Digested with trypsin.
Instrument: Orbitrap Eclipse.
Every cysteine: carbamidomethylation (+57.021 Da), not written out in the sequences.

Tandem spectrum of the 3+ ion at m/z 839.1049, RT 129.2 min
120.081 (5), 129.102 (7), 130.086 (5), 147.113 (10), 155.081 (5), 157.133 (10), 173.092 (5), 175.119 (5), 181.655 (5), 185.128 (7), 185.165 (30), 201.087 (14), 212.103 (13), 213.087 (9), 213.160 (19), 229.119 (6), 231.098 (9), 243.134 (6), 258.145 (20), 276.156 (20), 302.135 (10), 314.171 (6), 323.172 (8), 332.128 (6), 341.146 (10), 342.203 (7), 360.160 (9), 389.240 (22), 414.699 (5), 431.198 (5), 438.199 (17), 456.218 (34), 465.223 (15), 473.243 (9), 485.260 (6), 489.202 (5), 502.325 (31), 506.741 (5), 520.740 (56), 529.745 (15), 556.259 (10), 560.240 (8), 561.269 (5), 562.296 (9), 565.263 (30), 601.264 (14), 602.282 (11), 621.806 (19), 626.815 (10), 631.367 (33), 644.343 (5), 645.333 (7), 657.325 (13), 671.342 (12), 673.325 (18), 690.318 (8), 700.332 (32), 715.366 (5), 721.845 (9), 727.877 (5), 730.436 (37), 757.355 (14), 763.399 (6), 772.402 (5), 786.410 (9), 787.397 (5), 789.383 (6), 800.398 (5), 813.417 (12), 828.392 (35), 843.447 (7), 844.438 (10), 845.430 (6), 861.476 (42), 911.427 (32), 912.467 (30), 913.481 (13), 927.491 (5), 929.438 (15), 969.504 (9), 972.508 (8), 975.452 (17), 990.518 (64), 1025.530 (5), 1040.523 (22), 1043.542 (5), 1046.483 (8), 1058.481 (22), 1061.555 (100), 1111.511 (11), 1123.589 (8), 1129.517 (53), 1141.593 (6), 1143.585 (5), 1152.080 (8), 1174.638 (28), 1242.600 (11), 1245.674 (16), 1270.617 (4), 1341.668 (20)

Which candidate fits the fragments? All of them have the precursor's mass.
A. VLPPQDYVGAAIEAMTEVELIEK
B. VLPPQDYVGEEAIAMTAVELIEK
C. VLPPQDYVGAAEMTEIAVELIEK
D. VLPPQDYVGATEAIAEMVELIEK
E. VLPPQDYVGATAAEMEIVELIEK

Select D (VLPPQDYVGATEAIAEMVELIEK). For the b and y ions, the match counts are 12 for A, 11 for B, 12 for C, 17 for D and 13 for E.

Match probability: 99%
Ions assigned: 129.10 y1-H2O, 130.09 y1-NH3, 147.11 y1, 155.08 internal AT-H2O, 157.13 internal AI-CO, 173.09 internal AT, 185.13 internal AI, 185.17 a2, 201.09 internal EA, 213.09 internal TE-H2O, 213.16 b2, 229.12 internal VE, 231.10 internal TE, 243.13 internal EL, 258.15 y2-H2O, 276.16 y2, 302.14 internal ATE, 314.17 internal EAI, 323.17 internal PPQ, 332.13 internal AEM, 341.15 internal PQD, 342.20 internal VEL, 360.16 internal EMV, 389.24 y3, 431.20 internal AEMV, 438.20 internal PPQD, 473.24 internal MVEL, 485.26 internal ELIE, 489.20 internal EMVE, 502.33 y4, 601.26 internal PPQDY, 631.37 y5, 700.33 internal PPQDYV, 730.44 y6, 813.42 b7, 861.48 y7, 969.50 b9, 972.51 y8-H2O, 990.52 y8, 1043.54 y9-H2O, 1061.56 y9, 1123.59 b11-H2O, 1141.59 b11, 1152.08 y21^2+, 1174.64 y10, 1245.67 y11, 1341.67 b13